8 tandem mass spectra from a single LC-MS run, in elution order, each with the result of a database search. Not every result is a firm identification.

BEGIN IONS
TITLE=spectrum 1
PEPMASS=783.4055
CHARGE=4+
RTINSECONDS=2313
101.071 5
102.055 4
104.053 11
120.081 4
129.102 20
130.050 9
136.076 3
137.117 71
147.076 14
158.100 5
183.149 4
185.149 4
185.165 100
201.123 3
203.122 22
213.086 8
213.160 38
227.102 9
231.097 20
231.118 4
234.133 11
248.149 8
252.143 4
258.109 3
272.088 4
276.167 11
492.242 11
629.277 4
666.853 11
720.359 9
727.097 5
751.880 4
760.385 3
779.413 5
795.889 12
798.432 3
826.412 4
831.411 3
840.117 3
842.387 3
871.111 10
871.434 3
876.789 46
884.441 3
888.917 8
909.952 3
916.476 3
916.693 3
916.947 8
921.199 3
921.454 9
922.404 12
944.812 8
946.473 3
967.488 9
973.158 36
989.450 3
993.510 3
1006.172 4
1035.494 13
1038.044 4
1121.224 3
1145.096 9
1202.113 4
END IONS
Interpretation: LVSSDPEINTKKINPENSKLSDLDSETR selected as M+1
Est. probability: 85%
Molecular formula: C131H221N37O51
Fragment ions:
102.055 → imm(E)
185.165 → a2
201.123 → internal-LS
213.086 → internal-DP
213.160 → b2
227.102 → internal-PE
231.097 → internal-ET
276.167 → y2
492.242 → y4
720.359 → y6
795.889 → y14++
876.789 → y23+++
922.404 → y8
973.158 → y26+++
1006.172 → y27+++
1035.494 → y9
1145.096 → y20++

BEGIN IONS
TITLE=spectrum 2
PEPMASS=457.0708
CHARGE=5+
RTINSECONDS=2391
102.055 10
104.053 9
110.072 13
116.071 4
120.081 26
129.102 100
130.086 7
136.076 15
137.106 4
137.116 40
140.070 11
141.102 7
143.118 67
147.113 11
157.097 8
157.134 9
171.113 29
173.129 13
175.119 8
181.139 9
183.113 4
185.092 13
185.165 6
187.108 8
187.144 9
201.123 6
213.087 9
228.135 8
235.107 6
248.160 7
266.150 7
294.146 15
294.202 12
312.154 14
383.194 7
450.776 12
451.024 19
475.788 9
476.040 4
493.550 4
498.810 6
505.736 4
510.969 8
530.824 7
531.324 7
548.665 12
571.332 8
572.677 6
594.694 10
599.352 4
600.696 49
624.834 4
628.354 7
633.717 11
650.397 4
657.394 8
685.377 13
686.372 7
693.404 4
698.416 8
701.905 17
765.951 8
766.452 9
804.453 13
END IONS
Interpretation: (-17.03)-QTVAVGVIKNVEKKSGGAGKVTK
Est. probability: 99%
Molecular formula: C100H177N29O31
Precursor mass error: +0.5 ppm
Fragment ions:
102.055 → imm(E)
116.071 → y2-NH3++
129.102 → y1-H2O
130.086 → y1-NH3
147.113 → y1
185.092 → a2
213.087 → b2
228.135 → internal-AVG
248.160 → y2
294.146 → b3-H2O
312.154 → b3
383.194 → b4
510.969 → y15+++
530.824 → y11++
531.324 → y11++ isotope
548.665 → y16+++
600.696 → y18+++
633.717 → y19+++
657.394 → y20+++
701.905 → y14++
765.951 → y15++
766.452 → y15++ isotope
804.453 → y9

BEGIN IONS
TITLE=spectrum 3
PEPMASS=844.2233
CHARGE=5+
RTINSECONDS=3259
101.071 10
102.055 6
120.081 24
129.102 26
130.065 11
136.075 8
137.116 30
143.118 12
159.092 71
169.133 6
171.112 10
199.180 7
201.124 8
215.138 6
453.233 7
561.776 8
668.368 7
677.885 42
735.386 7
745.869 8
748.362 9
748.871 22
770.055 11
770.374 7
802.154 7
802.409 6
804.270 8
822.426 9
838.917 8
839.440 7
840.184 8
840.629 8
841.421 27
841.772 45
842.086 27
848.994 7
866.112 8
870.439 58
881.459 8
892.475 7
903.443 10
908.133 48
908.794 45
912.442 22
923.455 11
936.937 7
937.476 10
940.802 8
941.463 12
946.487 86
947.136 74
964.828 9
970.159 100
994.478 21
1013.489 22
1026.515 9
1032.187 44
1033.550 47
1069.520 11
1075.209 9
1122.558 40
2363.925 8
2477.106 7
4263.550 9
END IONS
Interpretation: AVTLHDQGTAQWADLSSQFYLREEDIGKNRAEVSQPR selected as M+1
Est. probability: 90%
Molecular formula: C182H283N55O61
Fragment ions:
101.071 → imm(Q)
102.055 → imm(E)
120.081 → imm(F)
136.075 → imm(Y)
143.118 → a2
159.092 → imm(W)
171.112 → b2
201.124 → internal-VT
215.138 → internal-TL
453.233 → b9-H2O++
561.776 → b11++
677.885 → y12++
735.386 → y13++
748.362 → b7-NH3
822.426 → b8
838.917 → b16-H2O++
840.629 → p-NH3^5
841.421 → y21+++
870.439 → y22+++
908.133 → y23+++
923.455 → b9
946.487 → y24+++
970.159 → y25+++
994.478 → b10
1032.187 → y26+++
1122.558 → b11

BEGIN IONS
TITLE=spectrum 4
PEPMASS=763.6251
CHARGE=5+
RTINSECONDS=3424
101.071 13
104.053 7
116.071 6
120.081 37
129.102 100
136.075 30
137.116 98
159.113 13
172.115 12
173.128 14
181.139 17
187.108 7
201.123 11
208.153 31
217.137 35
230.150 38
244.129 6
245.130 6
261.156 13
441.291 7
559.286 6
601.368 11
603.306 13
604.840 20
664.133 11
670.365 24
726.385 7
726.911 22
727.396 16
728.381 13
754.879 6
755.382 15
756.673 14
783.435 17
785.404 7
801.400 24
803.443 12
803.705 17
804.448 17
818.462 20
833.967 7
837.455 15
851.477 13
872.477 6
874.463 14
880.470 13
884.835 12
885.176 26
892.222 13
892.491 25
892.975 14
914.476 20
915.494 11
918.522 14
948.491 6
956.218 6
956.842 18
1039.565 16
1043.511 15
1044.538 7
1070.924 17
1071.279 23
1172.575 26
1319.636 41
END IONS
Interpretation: TKSTGGAPTFNVTVTKTDKTLVLLMGKEGVHGGLINK selected as M+1
Est. probability: 80%
Alternative assignments: TKSTGGAPTFN(+0.98)VTVTKTDKTLVLLMGKEGVHGGLINK (prob. 10%)
The extra dalton could be deamidation or an isotope peak.
Fragment ions (first sequence):
104.053 → imm(M)
120.081 → imm(F)
129.102 → y1-H2O
230.150 → b2
244.129 → y2-NH3
261.156 → y2
559.286 → internal-PTFNV
601.368 → y6
603.306 → b7
604.840 → y12++
670.365 → y13++
726.911 → y14++
783.435 → y15++
801.400 → b9
837.455 → b17-H2O++
884.835 → y25+++
885.176 → y25+++ isotope
948.491 → b10
1070.924 → y30+++

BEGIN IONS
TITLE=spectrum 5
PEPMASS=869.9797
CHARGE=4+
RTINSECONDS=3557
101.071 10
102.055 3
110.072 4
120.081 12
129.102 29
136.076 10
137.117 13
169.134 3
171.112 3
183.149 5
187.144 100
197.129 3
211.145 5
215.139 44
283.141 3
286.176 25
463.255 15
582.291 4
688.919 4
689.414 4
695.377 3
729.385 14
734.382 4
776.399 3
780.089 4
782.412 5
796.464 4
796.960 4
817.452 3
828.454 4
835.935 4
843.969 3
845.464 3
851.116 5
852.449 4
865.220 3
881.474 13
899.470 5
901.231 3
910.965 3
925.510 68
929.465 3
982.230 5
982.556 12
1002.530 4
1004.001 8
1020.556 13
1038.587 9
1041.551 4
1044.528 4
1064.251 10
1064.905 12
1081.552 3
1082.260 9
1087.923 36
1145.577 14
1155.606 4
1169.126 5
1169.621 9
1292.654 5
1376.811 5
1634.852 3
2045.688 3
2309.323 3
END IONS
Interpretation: TIAMDGTEGLVRGQKVLDSGAPIKIPVGPETLGR selected as M+1
Est. probability: 90%
Molecular formula: C151H259N43O48S
Fragment ions:
101.071 → imm(Q)
102.055 → imm(E)
171.112 → internal-GL
183.149 → internal-PI-CO
187.144 → a2
197.129 → b2-H2O
211.145 → internal-PI
215.139 → b2
286.176 → b3
463.255 → y9++
688.919 → y13++
729.385 → y7
796.464 → y16++
796.960 → y16++ isotope
828.454 → y8
845.464 → y17-NH3++
865.220 → p-H2O++++
925.510 → y9
982.230 → y29+++
982.556 → y29+++ isotope
1020.556 → y30+++
1038.587 → y10
1041.551 → b21-H2O++
1064.251 → y31+++
1082.260 → b32+++
1087.923 → y32+++
1155.606 → b23++
1376.811 → y13

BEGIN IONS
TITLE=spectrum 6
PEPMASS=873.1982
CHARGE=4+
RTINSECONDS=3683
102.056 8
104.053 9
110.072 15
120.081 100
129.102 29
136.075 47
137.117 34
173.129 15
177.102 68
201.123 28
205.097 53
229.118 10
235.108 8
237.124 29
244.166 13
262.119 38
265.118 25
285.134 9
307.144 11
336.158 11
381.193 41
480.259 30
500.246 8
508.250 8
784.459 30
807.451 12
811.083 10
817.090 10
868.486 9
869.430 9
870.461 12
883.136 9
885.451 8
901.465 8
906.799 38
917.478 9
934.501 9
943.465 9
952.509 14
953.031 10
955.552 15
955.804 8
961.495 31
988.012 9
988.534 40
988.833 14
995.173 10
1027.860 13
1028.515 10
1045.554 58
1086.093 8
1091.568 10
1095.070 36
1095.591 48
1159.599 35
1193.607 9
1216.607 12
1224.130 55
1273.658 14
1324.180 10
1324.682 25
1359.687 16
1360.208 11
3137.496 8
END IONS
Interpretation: GFGFVTYATVEEVDAAMNARPHKVDGRVVEPK
Est. probability: 90%
Molecular formula: C155H241N43O47S
Precursor mass error: +3.6 ppm
Fragment ions:
102.056 → imm(E)
104.053 → imm(M)
110.072 → imm(H)
120.081 → imm(F)
129.102 → y1-H2O
136.075 → imm(Y)
173.129 → internal-VT-CO
177.102 → a2
201.123 → internal-VT
205.097 → b2
229.118 → internal-VE
235.108 → internal-YA
237.124 → internal-TY-CO
244.166 → y2
262.119 → b3
265.118 → internal-TY
480.259 → a5
508.250 → b5
784.459 → y7
883.136 → y24+++
906.799 → y25+++
952.509 → y17++
1027.860 → y28+++
1045.554 → y19++
1086.093 → y20-H2O++
1095.070 → y20++
1159.599 → y21++
1224.130 → y22++
1273.658 → y23++
1324.180 → y24++
1324.682 → y24++ isotope
1359.687 → y25++

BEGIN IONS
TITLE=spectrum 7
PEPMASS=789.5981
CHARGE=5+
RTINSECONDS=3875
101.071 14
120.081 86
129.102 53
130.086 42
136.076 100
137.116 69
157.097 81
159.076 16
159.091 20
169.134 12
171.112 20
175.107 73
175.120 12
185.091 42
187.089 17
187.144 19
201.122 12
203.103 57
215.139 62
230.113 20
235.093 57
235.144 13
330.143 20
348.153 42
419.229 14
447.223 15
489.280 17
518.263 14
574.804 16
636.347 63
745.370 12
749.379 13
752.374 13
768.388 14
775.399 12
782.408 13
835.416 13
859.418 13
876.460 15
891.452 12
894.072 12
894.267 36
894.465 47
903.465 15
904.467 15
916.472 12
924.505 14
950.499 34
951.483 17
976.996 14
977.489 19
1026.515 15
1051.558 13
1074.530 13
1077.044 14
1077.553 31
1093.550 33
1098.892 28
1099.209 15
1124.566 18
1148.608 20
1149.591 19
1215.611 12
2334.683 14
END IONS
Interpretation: TTPSYVAFTDTERLIGDAAKNQVAMNPTNTVFDAKR selected as M+1
Est. probability: 80%
Fragment ions:
101.071 → imm(Q)
120.081 → imm(F)
136.076 → imm(Y)
175.107 → a2
175.120 → y1
185.091 → b2-H2O
203.103 → b2
330.143 → internal-PSY-H2O
348.153 → internal-PSY
419.229 → internal-VAFT
447.223 → internal-PSYV
489.280 → y4
518.263 → internal-PSYVA
574.804 → y10++
636.347 → y5
782.408 → y14++
903.465 → y16++
950.499 → y8
1051.558 → y9
1098.892 → y30+++
1124.566 → y21++
1148.608 → y10

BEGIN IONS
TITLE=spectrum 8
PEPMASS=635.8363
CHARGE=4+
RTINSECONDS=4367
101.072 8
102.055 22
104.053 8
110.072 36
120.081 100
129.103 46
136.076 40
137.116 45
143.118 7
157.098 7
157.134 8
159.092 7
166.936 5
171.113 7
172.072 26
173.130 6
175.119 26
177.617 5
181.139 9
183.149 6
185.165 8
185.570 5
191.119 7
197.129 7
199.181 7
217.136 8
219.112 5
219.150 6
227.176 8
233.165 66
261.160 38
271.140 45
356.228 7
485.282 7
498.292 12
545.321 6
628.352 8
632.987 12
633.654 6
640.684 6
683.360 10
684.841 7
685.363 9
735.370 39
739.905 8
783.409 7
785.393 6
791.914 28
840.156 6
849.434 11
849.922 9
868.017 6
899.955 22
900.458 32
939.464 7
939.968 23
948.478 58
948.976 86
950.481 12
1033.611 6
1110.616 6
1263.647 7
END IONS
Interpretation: LFVGNLPTDITEEDFKRLFER selected as M+1
Est. probability: 90%
Molecular formula: C116H179N29O35
Fragment ions:
102.055 → imm(E)
120.081 → imm(F)
129.103 → internal-VG-CO
157.098 → internal-VG
172.072 → internal-GN
175.119 → y1
233.165 → a2
261.160 → b2
271.140 → internal-VGN
498.292 → y7++
684.841 → y10++
735.370 → y11++
783.409 → y12-NH3++
791.914 → y12++
849.434 → y13++
899.955 → y14++
900.458 → y14++ isotope
939.464 → y15-H2O++
939.968 → y15-NH3++
948.478 → y15++
948.976 → y15++ isotope
1110.616 → y8

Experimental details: Species of origin: Homo sapiens. The sample: strain: MCF-7; material: cell lysate; method: SILAC, Q Exactive; silac pair: MCF-7 vs MCF-7 control. The enzyme used for digestion was trypsin. Fragment ions were generated by HCD.